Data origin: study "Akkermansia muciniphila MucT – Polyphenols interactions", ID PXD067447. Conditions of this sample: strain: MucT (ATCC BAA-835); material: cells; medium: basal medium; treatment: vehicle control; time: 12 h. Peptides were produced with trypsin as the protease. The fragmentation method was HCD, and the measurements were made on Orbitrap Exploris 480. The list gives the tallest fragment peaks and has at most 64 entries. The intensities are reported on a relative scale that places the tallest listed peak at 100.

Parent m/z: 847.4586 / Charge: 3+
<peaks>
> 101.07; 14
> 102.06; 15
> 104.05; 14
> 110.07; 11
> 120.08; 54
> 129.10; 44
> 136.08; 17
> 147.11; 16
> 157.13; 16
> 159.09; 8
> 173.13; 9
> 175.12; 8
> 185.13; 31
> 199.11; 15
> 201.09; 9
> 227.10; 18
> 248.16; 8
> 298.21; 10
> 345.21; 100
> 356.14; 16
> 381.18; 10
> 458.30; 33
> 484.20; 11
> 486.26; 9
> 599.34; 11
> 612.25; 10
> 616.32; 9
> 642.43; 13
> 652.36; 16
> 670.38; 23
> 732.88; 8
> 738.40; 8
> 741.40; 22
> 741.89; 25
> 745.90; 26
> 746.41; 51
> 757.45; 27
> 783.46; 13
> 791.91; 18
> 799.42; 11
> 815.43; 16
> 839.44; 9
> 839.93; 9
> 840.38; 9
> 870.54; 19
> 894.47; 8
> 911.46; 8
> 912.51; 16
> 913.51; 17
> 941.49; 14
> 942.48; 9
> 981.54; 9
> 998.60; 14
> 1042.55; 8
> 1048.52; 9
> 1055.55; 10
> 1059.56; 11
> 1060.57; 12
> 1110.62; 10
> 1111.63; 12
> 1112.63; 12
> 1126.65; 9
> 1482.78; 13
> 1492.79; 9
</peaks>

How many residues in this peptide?
The peptide has 23 residues.

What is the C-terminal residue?
Lysine, written K.

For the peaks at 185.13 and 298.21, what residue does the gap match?
Here the gap is 113.08, a match for leucine or isoleucine (L/I) with its residue mass of 113.08.

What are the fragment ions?
147.11 y_1 +K, 248.16 y_2 +T, 345.21 y_3 +P, 458.30 y_4 +L, 642.43 y_6 +AI, 757.45 y_7 +D, 870.54 y_8 +L, 998.60 y_9 +Q, 1126.65 y_10 +Q, 741.40 y_13 2+ +PEE, 185.13 b_2 +LA, 298.21 b_3 +L, 599.34 b_6 +AET, 670.38 b_7 +A, 783.46 b_8 +L, 912.51 b_9 +E, 1059.56 b_10 +F, 129.10 y_1-H2O, 732.88 y_13-NH3 2+, 652.36 b_7-H2O, 157.13 a_2, 199.11 PT internal, 201.09 AE internal, 227.10 PE internal, 356.14 PEE internal, 101.07 Imm-Q, 102.06 Imm-E, 120.08 Imm-F, 741.89 y_13 2+ iso1, 1060.57 b_10 iso1

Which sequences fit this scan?
#1 LALAETALEFPEEQQLDAILPTK	confident, 99%

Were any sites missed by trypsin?
No.

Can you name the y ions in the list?
y1, y2, y3, y4, y6, y7, y8, y9, y10 and y13.

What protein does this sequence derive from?
Beta sliding clamp (Amuc_0816, B2UQB4), residues 176 to 198.